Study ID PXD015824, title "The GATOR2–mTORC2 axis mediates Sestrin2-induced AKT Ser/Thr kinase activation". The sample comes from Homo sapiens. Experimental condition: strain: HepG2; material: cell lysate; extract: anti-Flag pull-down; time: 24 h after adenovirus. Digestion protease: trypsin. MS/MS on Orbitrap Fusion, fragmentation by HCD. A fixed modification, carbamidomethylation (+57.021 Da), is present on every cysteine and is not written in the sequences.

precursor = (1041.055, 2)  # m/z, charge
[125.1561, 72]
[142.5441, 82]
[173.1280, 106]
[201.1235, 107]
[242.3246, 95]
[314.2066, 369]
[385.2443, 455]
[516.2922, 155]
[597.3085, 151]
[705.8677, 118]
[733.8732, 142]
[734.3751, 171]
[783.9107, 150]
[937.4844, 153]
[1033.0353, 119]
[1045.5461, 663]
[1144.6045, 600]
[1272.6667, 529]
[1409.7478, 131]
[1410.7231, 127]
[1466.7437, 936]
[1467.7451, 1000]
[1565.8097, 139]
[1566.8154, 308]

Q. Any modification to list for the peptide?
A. Negative.

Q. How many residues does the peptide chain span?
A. The peptide has 19 residues.

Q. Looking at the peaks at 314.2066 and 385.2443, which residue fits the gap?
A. The difference is 71.0377, which corresponds to alanine (A), residue mass 71.0371.

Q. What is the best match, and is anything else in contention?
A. SLLAMVGHQVSFTLHEGVR (confidence 0.99)

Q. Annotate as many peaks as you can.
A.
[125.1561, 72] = n/a
[142.5441, 82] = n/a
[173.1280, 106] = a2
[201.1235, 107] = b2
[242.3246, 95] = n/a
[314.2066, 369] = b3
[385.2443, 455] = b4
[516.2922, 155] = b5
[597.3085, 151] = y5
[705.8677, 118] = n/a
[733.8732, 142] = y13++
[734.3751, 171] = b14-NH3++
[783.9107, 150] = n/a
[937.4844, 153] = b9
[1033.0353, 119] = n/a
[1045.5461, 663] = y9
[1144.6045, 600] = y10
[1272.6667, 529] = y11
[1409.7478, 131] = y12
[1410.7231, 127] = n/a
[1466.7437, 936] = y13
[1467.7451, 1000] = b14-NH3
[1565.8097, 139] = y14
[1566.8154, 308] = n/a

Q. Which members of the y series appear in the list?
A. y5, y9, y10, y11, y12, y13 and y14.

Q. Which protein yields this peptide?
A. Gem-associated protein 7 (GEMIN7, Q9H840), residues 69 to 87.

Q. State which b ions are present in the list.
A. b2, b3, b4, b5 and b9.

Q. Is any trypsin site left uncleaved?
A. Missed cleavages: none.